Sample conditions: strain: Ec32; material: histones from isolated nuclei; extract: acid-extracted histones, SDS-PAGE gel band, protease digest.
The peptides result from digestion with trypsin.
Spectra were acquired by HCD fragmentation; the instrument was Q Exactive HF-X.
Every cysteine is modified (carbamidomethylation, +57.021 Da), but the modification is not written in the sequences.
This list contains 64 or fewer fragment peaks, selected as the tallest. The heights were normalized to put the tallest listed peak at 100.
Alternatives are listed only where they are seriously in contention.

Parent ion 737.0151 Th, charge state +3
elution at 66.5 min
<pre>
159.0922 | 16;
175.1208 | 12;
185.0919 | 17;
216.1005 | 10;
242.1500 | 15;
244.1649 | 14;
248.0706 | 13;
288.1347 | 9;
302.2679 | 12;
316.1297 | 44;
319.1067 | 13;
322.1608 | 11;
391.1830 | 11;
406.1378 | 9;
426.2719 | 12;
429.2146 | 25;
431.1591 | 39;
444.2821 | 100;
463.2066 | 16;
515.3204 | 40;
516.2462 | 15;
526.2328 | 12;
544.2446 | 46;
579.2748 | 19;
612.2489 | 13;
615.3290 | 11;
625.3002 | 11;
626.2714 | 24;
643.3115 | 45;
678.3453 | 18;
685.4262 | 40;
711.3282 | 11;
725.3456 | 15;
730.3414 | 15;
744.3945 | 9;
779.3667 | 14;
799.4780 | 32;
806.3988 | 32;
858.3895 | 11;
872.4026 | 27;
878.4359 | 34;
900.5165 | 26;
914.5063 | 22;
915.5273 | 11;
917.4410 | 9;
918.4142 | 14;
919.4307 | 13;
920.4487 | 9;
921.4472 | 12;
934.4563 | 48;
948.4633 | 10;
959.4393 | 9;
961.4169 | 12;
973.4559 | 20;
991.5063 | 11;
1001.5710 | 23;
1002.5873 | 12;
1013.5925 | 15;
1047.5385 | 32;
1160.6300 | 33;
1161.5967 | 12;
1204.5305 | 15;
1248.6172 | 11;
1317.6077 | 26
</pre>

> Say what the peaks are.
| m/z | ion |
|---|---|
| 444.2821 | y4 |
| 515.3204 | y5 |
| 685.4262 | y7 |
| 799.4780 | y8 |
| 900.5165 | y9 |
| 1001.5710 | y10 |
| 1161.5967 | y11 |
| 1248.6172 | y12 |
| 185.0919 | b2 |
| 316.1297 | b3 |
| 431.1591 | b4 |
| 544.2446 | b5 |
| 643.3115 | b6 |
| 730.3414 | b7 |
| 961.4169 | b9 |
| 426.2719 | y4-H2O |
| 526.2328 | b5-H2O |
| 625.3002 | b6-H2O |
| 288.1347 | a3 |
| 516.2462 | a5 |
| 216.1005 | internal TN |
| 242.1500 | internal GLA |
| 248.0706 | internal SC |
| 319.1067 | internal SCA |
| 406.1378 | internal SCAS |

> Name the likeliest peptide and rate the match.
PSMDLVSCASCTTNGLAPTVK, very strong, 99%

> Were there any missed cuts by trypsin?
Missed sites: 0.

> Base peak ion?
That peak, m/z 444.2821, is y4: the last 4 residues (PTVK), charge 1+.